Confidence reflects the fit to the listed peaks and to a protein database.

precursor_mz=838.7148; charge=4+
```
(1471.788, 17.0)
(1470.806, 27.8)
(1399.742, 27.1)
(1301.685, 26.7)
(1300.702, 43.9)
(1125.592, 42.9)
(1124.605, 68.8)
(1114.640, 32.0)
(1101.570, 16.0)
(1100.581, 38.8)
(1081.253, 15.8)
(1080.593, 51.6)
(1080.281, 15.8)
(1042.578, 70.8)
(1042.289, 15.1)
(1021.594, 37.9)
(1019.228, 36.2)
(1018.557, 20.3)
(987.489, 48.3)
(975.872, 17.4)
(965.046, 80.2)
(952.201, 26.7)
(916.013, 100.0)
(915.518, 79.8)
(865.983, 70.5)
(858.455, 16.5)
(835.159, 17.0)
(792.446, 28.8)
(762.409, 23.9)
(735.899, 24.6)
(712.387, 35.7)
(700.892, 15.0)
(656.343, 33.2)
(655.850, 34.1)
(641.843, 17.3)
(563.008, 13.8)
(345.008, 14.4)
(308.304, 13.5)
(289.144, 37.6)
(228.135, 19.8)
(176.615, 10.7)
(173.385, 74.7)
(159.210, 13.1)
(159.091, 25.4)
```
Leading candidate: INAQAWRQGVWLVVFIAVSLLETYFGSKR
Confidence in the match: 0.99
Modified residues: none
Calculated mass: 3350.8292 Da
Bond coverage: 17 of 28
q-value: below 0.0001
Organism: Ferrimicrobium acidiphilum
Observed mass: 3350.830 Da
Order taken from the database: W6-V10, S19-L20, T23-R29
Interpreted peaks:
  858.455 y7
  987.489 y8
  1100.581 y9
  1300.702 y11
  1399.742 y12
  1470.806 y13
  735.899 y13^2+
  792.446 y14^2+
  865.983 y15^2+
  915.518 y16^2+
  965.046 y17^2+
  1021.594 y18^2+
  1114.640 y19^2+
  952.201 y24^3+
  975.872 y25^3+
  1018.557 y26^3+
  1080.281 y28^3+
  228.135 b2
  1124.605 b10
  655.850 b11^2+
  712.387 b12^2+
  641.843 y11-H2O^2+
  159.091 immonium W
  916.013 y16^2+ M+1

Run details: Sample species: Ferrimicrobium acidiphilum DSM 19497. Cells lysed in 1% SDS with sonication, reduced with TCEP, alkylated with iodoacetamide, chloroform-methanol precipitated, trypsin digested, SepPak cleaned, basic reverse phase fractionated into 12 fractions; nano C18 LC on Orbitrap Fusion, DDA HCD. Sample conditions: strain: DSM 19497; material: cells. Proteolytic enzyme: trypsin. Instrument = Orbitrap Fusion; fragmentation = HCD.